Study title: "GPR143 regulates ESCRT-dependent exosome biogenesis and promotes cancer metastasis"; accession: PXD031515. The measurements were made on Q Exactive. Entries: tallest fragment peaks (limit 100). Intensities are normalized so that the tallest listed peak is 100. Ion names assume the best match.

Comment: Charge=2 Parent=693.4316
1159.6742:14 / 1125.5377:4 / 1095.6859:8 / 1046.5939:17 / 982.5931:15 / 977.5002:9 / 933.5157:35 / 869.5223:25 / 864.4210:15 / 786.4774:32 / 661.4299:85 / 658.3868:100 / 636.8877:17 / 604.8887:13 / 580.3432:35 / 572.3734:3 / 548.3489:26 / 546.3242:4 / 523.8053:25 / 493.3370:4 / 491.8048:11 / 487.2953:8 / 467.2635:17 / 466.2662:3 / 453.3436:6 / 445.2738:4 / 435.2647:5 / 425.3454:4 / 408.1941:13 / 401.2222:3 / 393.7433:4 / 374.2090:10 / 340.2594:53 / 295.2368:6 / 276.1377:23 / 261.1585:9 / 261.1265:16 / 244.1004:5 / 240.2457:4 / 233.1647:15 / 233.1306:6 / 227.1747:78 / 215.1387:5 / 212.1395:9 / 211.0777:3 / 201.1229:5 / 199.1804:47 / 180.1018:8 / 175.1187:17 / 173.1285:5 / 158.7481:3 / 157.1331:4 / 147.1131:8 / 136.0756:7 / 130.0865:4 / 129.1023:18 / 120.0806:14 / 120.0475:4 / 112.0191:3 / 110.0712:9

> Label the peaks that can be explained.
- 175.12: y(1) +R
- 658.39: y(6)
- 786.48: y(7) +K
- 393.74: y(7)++
- 933.52: y(8) +M[+15.9949]
- 467.26: y(8)++
- 1046.59: y(9) +L
- 523.81: y(9)++
- 1159.67: y(10) +L
- 580.34: y(10)++
- 636.89: y(11)++ +L
- 227.17: b(2) +IL
- 340.26: b(3) +L
- 453.34: b(4) +L
- 869.52: y(8)-CH4SO
- 435.26: y(8)-CH4SO++
- 982.59: y(9)-CH4SO
- 491.80: y(9)-CH4SO++
- 1095.69: y(10)-CH4SO
- 548.35: y(10)-CH4SO++
- 604.89: y(11)-CH4SO++
- 199.18: a(2)
- 425.35: a(4)
- 661.43: p-CH4SO++
- 173.13: internal LS-CO
- 201.12: internal LS
- 233.13: internal LM[+15.9949]-CO
- 261.13: internal LM[+15.9949]
- 276.14: internal M[+15.9949]K
- 374.21: internal LLM[+15.9949]
- 487.30: internal LLLM[+15.9949]

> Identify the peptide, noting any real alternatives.
ILLLM[+15.9949]KPSVLSR [firm]